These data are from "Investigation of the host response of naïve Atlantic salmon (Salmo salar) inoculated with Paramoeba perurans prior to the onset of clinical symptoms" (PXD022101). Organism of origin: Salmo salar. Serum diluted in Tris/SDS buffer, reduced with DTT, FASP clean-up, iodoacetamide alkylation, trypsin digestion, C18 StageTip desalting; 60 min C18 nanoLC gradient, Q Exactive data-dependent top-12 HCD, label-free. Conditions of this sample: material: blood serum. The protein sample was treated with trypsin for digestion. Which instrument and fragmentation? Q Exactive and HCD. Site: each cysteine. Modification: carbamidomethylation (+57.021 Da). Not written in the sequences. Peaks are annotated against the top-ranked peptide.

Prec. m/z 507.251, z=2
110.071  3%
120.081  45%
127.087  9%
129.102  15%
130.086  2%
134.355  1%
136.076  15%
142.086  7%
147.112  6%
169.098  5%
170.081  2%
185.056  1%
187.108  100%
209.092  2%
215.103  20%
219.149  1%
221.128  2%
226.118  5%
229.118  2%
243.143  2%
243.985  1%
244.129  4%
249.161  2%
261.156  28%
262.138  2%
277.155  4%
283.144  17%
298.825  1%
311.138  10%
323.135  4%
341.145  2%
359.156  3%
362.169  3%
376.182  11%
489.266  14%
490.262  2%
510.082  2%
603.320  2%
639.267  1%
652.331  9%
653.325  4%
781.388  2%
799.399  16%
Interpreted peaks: 147.112: y1 +K; 261.156: y2 +N; 376.182: y3 +D; 489.266: y4 +L; 652.331: y5 +Y; 799.399: y6 +F; 215.103: b2 +DV; 362.169: b3 +F; 129.102: y1-H2O; 130.086: y1-NH3; 243.143: y2-H2O; 244.129: y2-NH3; 359.156: y3-NH3; 781.388: y6-H2O; 187.108: a2; 229.118: internal-LD; 249.161: internal-YL-CO; 277.155: internal-YL; 283.144: internal-FY-CO; 311.138: internal-FY; 120.081: imm. F; 136.076: imm. Y
Proposed sequence: DVFYLDNK [99%]
PTMs: none; Chemical formula: C47H68N10O15; Calculated mass: 1012.4866 Da; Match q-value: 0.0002; From protein: Alpha-2-antiplasmin-like (LOC106603572, A0A1S3RM62); Location: 211-218; Neutral mass: 1012.487 Da; Order not shown by the fragments: D1-V2